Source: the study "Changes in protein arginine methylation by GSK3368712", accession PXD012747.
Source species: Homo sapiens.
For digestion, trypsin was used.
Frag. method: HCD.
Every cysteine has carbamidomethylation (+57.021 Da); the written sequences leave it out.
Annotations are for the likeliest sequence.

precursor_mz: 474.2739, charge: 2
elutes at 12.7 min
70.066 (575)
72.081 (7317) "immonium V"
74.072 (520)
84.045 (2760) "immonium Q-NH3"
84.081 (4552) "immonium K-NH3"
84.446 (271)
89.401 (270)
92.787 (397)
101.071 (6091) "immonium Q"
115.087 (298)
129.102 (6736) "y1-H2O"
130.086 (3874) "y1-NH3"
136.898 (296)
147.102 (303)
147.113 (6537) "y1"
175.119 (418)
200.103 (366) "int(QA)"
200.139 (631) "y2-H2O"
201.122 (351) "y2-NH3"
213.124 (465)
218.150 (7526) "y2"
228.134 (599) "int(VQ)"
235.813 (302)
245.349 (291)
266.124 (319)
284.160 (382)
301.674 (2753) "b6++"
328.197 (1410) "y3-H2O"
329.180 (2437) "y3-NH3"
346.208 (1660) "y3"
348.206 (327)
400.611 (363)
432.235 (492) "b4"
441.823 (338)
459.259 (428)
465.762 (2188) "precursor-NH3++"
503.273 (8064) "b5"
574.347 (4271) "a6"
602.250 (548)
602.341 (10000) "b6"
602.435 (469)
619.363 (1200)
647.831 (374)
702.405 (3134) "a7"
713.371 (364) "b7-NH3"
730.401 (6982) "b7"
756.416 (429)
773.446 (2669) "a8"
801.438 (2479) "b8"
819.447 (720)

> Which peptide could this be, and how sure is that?
  R(+14.02)GGFAVQAK [very strong]

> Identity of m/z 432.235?
The m/z 432.235 peak is b4, meaning the first 4 residues (RGGF), charge 1+.

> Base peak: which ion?
Ion b6 is the peak at m/z 602.341: the first 6 residues (RGGFAV), charge 1+.

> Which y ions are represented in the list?
y1, y2 and y3.

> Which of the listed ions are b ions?
b4, b5, b6, b7 and b8.